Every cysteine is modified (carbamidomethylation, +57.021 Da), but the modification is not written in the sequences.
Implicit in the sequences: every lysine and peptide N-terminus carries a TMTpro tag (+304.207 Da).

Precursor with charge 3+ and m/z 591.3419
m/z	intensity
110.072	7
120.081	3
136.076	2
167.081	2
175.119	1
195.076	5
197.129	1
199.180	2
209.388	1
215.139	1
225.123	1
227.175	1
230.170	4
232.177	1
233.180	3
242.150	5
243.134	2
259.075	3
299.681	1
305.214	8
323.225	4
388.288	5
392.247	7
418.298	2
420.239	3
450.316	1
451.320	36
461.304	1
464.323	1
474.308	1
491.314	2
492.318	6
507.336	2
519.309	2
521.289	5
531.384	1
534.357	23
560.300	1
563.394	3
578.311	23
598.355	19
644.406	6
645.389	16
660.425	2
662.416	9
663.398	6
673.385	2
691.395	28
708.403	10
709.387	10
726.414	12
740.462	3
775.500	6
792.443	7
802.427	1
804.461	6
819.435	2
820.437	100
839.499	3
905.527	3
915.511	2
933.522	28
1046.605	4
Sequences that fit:
  SEGLEILQM[Oxidation]K (prob. 99%)
Chemical formula: C65[13C]14H136N14[15N]4O24S; Precursor mass error: -0.4 ppm; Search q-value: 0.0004; Protein: LOW QUALITY PROTEIN: coiled-coil domain-containing protein 141 (CCDC141, A0A9F2N2T5); Residues: 804-813; Protein's organism: Python bivittatus; Residues whose order the peaks leave open: none
Annotated peaks: 199.180 [internal IL-CO], 215.139 [internal LE-CO], 225.123 [internal LE-H2O], 227.175 [internal IL], 242.150 [internal LQ], 243.134 [internal LE], 299.681 [y2^2], 305.214 [whole tag], 392.247 [b1], 451.320 [y1], 521.289 [b2], 534.357 [y2-CH4SO], 560.300 [b3-H2O], 578.311 [b3], 598.355 [y2], 662.416 [y3-CH4SO], 663.398 [a4], 673.385 [b4-H2O], 691.395 [b4], 708.403 [y3-H2O], 709.387 [y3-NH3], 726.414 [y3], 775.500 [y4-CH4SO], 792.443 [a5], 802.427 [b5-H2O], 820.437 [b5], 839.499 [y4], 905.527 [a6], 915.511 [b6-H2O], 933.522 [b6], 1046.605 [b7]

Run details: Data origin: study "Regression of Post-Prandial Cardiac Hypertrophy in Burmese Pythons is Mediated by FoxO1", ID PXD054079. Organism: Python bivittatus. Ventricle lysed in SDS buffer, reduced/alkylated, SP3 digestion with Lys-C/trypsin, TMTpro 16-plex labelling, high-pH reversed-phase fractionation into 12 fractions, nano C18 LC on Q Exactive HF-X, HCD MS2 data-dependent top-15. Recorded for this sample: material: heart ventricle tissue; mixed: pooled feeding timepoints (TMT multiplex). Enzyme: trypsin. The data come from Q Exactive HF-X. Note that fragments of known charge are reported as if singly charged.